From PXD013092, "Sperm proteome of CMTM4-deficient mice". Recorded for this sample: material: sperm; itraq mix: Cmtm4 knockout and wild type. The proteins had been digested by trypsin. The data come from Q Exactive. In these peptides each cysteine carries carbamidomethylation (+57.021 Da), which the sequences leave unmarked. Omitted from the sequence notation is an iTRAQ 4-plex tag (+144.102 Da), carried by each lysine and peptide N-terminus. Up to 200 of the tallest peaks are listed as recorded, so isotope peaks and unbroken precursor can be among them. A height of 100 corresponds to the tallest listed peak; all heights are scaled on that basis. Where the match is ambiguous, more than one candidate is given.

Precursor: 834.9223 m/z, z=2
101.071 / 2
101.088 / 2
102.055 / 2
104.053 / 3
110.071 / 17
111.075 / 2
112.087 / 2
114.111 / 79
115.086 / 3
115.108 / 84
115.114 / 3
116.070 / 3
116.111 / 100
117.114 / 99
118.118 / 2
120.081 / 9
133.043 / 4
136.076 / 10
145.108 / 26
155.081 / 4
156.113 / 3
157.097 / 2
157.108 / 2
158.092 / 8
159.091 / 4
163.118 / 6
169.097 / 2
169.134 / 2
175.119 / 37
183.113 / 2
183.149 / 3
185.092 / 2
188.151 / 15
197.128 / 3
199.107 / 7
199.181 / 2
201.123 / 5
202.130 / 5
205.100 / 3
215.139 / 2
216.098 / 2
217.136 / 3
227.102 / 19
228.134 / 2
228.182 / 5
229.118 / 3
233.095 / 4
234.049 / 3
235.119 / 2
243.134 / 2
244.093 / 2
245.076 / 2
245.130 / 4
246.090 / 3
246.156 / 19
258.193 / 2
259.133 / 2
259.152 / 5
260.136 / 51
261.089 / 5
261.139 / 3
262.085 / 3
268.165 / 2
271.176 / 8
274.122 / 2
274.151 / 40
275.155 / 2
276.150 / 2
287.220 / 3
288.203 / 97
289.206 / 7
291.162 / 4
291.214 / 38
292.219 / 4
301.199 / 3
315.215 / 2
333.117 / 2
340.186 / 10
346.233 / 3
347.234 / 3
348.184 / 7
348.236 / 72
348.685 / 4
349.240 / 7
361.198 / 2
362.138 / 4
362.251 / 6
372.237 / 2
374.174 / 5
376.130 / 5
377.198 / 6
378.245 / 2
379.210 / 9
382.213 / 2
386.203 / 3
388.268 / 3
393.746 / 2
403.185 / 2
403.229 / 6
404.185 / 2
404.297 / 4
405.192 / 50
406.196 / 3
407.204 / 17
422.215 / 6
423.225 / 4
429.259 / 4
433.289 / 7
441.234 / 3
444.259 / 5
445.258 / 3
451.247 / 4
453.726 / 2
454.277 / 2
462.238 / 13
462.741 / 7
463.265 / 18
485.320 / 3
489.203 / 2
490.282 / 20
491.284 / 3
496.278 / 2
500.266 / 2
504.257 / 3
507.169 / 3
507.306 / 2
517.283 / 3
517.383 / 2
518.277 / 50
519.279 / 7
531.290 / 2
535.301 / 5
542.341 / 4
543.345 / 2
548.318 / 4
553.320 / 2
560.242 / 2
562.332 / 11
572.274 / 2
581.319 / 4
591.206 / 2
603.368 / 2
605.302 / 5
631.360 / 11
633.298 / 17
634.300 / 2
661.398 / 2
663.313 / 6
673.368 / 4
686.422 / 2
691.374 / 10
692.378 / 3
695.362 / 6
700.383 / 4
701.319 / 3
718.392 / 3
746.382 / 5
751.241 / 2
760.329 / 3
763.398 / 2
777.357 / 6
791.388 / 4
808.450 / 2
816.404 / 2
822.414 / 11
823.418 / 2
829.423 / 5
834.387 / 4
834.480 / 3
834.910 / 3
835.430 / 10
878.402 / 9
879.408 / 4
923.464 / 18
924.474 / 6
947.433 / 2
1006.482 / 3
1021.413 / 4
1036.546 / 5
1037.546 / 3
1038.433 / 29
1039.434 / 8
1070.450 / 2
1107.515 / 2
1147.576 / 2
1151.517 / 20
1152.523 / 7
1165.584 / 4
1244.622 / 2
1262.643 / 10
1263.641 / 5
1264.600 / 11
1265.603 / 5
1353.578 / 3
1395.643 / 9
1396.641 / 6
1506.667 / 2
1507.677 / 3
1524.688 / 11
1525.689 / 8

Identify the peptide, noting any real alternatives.
1. DFPELTMEVDGK | 0.99

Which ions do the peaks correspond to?
imm E 102.055; imm M 104.053; tag reporter 114.111; tag reporter 115.108; tag reporter 115.114; tag reporter 116.111; tag reporter 117.114; tag reporter+i 118.118; imm F 120.081; whole tag 145.108; b1 260.136; b1+i 261.139; y1 291.214; y1+i 292.219; internal PEL 340.186; y2 348.236; y2+i 349.240; internal TME 362.138; a2 379.210; b2 407.204; internal PELT 441.234; y7-17^2 453.726; y7^2 462.238; y7^2+i 462.741; y3 463.265; b3 504.257; y4 562.332; internal PELTM 572.274; a4 605.302; b4 633.298; b4+i 634.300; y5-18 673.368; y5 691.374; y5+i 692.378; internal PELTME 701.319; a5 718.392; b5 746.382; y6 822.414; y6+i 823.418; b6-18 829.423; y7 923.464; y7+i 924.474; y8 1036.546; y8+i 1037.546; b8 1107.515; y9-18 1147.576; y9 1165.584; y10-18 1244.622; y10 1262.643; y10+i 1263.641

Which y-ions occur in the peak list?
y1, y2, y3, y4, y5, y6, y7, y8, y9 and y10.